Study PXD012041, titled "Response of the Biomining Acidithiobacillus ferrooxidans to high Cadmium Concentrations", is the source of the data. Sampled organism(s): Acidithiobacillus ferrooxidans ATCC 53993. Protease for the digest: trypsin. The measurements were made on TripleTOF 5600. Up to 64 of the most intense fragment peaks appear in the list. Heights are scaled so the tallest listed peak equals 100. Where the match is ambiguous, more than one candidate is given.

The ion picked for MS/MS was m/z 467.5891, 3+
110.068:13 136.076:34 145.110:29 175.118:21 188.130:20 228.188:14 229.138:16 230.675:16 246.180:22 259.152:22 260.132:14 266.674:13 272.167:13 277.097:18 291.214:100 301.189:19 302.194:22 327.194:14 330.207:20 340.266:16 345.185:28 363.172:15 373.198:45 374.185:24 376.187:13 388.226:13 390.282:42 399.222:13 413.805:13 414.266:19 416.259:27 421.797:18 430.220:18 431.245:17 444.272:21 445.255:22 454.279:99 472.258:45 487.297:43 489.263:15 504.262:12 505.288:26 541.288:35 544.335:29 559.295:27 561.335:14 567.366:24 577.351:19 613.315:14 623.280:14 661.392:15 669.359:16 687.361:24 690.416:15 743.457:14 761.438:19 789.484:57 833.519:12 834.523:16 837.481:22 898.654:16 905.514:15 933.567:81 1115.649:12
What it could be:
1. (itraq4)-NNVSQM(ox)IYK(itraq4), 0.99
Mods: an iTRAQ 4-plex tag on the N-terminus, oxidation on M6 and an iTRAQ 4-plex tag on K9
Calculated mass: 1399.7373 Da
Mass error: +5.8 ppm
Share of listed intensity explained: 33%
Cleavages seen: 8 of 8
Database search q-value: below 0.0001
Annotated peaks:
m/z 291.21: y1
m/z 454.28: y2
m/z 567.37: y3
m/z 259.15: b1
m/z 373.20: b2
m/z 472.26: b3
m/z 559.30: b4
m/z 687.36: b5
m/z 541.29: b4-H2O
m/z 444.27: a3
m/z 136.08: imm Y
m/z 145.11: cleaved tag